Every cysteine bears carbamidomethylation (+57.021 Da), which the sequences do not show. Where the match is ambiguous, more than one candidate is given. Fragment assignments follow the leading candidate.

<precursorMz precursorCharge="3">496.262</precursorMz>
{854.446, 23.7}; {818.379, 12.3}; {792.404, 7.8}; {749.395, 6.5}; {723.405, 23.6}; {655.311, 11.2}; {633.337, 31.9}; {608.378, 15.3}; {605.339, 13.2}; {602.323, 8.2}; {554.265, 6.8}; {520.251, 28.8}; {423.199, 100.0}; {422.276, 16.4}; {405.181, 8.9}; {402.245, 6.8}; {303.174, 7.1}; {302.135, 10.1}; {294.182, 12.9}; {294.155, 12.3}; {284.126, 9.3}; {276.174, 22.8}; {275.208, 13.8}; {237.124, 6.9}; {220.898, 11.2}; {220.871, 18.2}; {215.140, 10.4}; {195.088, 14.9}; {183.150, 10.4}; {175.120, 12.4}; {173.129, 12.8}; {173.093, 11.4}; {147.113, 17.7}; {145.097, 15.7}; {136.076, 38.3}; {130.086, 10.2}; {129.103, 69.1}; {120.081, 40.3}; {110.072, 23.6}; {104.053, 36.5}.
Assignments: {"y1 +K": 147.113, "y2 +K": 275.208, "y3 +F": 422.276, "y5 +SV": 608.378, "y6 +D": 723.405, "y7 +M": 854.446, "b2 +HG": 195.088, "b3 +V": 294.155, "b4 +E": 423.199, "b5 +P": 520.251, "b6 +I": 633.337, "y1-H2O": 129.103, "y1-NH3": 130.086, "a6": 605.339, "FK internal": 276.174, "DSV-H2O internal": 284.126, "DSV internal": 302.135, "immonium M": 104.053, "immonium H": 110.072, "immonium F": 120.081}
Candidates:
- HGVEPIMDSVFKK | 0.99
Formula: C67H107N17O19S | Explained intensity: 69% | Bonds covered: 10 of 12 | Precursor neutral mass: 1485.764 Da | Order not fixed by the main ion series: H1-G2, S9-V10

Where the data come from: The sample analysed here came from Toxoplasma gondii RH. Experimental condition: strain: RH TIR1; material: tachyzoites grown in human foreskin fibroblasts; genotype: parental (RHTIR1); treatment: no auxin (IAA); time: 48 h post-infection; extract: anti-HA immunoprecipitate. Cleavage enzyme: trypsin. For these measurements the instrument was Q Exactive HF and fragmentation was done by HCD.